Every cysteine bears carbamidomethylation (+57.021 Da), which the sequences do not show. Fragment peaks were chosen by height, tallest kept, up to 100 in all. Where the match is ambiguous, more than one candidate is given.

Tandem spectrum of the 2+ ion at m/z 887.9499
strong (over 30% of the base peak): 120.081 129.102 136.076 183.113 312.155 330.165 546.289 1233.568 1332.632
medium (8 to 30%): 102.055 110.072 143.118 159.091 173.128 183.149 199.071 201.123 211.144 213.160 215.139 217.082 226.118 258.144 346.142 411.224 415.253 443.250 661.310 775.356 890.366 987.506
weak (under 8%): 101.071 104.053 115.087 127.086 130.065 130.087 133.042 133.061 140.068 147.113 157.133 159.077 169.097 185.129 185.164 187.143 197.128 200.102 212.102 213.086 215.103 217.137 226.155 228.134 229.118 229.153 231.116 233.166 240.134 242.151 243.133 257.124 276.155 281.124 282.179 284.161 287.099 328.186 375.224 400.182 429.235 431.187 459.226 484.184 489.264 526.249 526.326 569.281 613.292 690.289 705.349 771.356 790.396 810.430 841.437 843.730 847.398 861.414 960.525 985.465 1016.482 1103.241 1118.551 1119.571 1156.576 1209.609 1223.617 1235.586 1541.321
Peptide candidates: {"LSEIVDMVLNDGNVEK": "very high, 99%"}
Calculated mass: 1773.8819 Da
From protein: Sulfotransferase 1B1 (Sult1b1, Q9QWG7)
Residues whose order the peaks leave open: L1-S2, V8-L9
Fragment annotation:
147.113 y1
276.155 y2
375.224 y3
489.264 y4
546.289 y5
661.310 y6
775.356 y7
987.506 y9
1118.551 y10
1233.568 y11
1332.632 y12
201.123 b2
330.165 b3
443.250 b4
129.102 y1-H2O
130.087 y1-NH3
258.144 y2-H2O
183.113 b2-H2O
312.155 b3-H2O
173.128 a2
415.253 a4
287.099 int NDG
328.186 int IVD
346.142 int VDM
400.182 int LNDG
429.235 int SEIV
459.226 int IVDM
102.055 immonium E
104.053 immonium M

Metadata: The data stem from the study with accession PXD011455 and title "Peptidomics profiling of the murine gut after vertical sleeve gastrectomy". The sample analysed here came from Mus musculus. Experimental condition: extract: 80% acetonitrile supernatant, HLB solid phase extraction, reduced and alkylated peptides. The peptides were not produced by a protease digestion step. Which instrument? Q Exactive.